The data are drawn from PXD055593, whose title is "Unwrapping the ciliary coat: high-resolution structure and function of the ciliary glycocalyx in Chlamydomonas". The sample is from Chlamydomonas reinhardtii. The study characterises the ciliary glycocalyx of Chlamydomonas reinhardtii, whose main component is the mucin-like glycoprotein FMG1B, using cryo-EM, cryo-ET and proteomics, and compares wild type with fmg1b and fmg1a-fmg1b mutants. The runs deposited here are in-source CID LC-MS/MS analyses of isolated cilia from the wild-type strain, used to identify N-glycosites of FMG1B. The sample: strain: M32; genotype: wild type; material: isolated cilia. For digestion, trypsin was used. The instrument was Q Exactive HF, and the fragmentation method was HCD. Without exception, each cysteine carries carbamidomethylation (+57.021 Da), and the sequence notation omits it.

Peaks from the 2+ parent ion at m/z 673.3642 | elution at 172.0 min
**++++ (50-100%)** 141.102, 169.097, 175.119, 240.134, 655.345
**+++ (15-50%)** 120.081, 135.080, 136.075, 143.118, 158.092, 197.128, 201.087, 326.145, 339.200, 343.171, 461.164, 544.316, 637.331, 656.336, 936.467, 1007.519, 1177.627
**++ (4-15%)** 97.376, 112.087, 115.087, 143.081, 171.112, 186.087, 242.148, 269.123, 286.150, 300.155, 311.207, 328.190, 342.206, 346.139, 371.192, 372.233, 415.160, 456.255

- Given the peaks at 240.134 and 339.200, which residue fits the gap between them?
  Subtraction gives 99.066, which matches the residue mass of valine (V) (99.068).

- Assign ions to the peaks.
  y1+ 175.12
y5+ 637.33
y8+ 936.47
y9+ 1007.52
y11+ 1177.63
b2+ 169.10
b3+ 240.13
b4+ 339.20
y1-NH3+ 158.09
y2-H2O+ 286.15
a2+ 141.10
a4+ 311.21
int AA-CO 115.09
int AA 143.08
int AV-CO 143.12
int AV 171.11
int EA 201.09
int AAV 242.15
int AVE 300.16
int AAVE 371.19
R-NH3 immonium 112.09
Y immonium 136.08

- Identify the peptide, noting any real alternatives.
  {"PAAVAAVEAYVER": 0.99}

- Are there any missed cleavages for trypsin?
  No.

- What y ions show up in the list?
  y1, y5, y8, y9 and y11.

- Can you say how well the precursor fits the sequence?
  Expected m/z 673.3592; deviation +7.5 ppm.

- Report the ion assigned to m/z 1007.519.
  It is y9+ at m/z 1007.519: the last 9 residues (AAVEAYVER), charge 1+.